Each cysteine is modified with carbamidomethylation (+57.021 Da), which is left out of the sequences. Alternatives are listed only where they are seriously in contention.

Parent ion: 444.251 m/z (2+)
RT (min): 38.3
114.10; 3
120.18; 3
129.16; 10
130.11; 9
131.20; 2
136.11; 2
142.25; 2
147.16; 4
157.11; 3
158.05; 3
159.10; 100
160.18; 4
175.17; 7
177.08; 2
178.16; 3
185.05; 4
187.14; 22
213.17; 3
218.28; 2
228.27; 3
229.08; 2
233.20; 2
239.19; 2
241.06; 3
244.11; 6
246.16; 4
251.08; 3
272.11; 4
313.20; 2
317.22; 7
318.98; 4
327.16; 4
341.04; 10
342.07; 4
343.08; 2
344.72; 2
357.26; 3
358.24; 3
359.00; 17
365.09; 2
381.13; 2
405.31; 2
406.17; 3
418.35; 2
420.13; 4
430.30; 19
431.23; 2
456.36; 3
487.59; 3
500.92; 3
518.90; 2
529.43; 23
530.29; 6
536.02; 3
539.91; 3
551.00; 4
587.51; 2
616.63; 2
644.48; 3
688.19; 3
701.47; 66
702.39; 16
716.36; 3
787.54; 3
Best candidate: SVGDVLAAR
Probability: 99%
PTMs: none
Explained intensity: 67%
Protein: Apolipoprotein A1/A4/E (KEC54_25680, A0AAX3WDI4)
Organism: Methylorubrum extorquens
Measured neutral mass: 886.487 Da
Labelled peaks:
* 159.10 = a2
* 701.47 = y7
* 529.43 = y5
* 187.14 = b2
* 430.30 = y4
* 359.00 = b4
* 702.39 = y7 iso1
* 341.04 = b4-H2O
* 317.22 = y3
* 175.17 = y1
* 530.29 = y5 iso1
* 244.11 = b3
* 246.16 = y2
* 157.11 = y1-H2O
* 644.48 = y6
* 431.23 = y4 iso1

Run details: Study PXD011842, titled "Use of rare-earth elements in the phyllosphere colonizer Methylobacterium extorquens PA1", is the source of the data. This sample is of Methylorubrum extorquens PA1 origin. Recorded for this sample: strain: PA1; material: bacterial cells. Digest: trypsin. Recorded with HCD fragmentation (instrument: Orbitrap Fusion). Low-resolution MS/MS; allow 0.5 m/z on fragment masses.